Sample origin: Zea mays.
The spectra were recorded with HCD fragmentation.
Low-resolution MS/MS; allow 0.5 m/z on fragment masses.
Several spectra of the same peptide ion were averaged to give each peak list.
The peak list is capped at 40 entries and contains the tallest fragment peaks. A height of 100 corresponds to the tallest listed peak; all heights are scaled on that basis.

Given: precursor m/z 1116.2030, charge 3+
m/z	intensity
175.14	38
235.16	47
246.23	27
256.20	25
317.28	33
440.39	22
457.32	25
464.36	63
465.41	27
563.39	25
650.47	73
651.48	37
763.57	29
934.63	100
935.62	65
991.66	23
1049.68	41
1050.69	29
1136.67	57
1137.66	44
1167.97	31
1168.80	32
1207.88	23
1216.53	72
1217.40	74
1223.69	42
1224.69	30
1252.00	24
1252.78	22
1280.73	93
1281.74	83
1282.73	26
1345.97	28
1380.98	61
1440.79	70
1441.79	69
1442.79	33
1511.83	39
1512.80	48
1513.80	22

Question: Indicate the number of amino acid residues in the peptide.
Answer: Residues: 32.

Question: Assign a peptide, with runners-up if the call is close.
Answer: SSVNSIAWAPHELGLC(+57.02)LAC(+57.02)GSSDGNISVFAAR (99%)

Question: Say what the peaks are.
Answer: [(175.14, "b2 or y1"), (246.23, "y2"), (256.20, "b3-H2O"), (317.28, "y3"), (457.32, "b5-H2O"), (464.36, "y4"), (563.39, "y5"), (650.47, "y6"), (651.48, "y6 isotope"), (763.57, "y7"), (934.63, "y9"), (935.62, "y9 isotope"), (1049.68, "y10"), (1050.69, "y10 isotope"), (1136.67, "y11"), (1137.66, "y11 isotope"), (1167.97, "y22++"), (1216.53, "y23++"), (1223.69, "y12"), (1224.69, "y12 isotope"), (1252.00, "y24++"), (1280.73, "y13"), (1281.74, "y13 isotope"), (1440.79, "y14"), (1441.79, "y14 isotope"), (1511.83, "y15")]

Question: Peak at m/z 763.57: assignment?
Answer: The ion at m/z 763.57 is y7, corresponding to the last 7 residues (ISVFAAR), charge 1+.

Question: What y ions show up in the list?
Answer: y2, y3, y4, y5, y6, y7, y9, y10, y11, y12, y13, y14, y15, y22, y23 and y24.

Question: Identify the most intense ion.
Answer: Ion y9 is the peak at m/z 934.63: the last 9 residues (GNISVFAAR), charge 1+.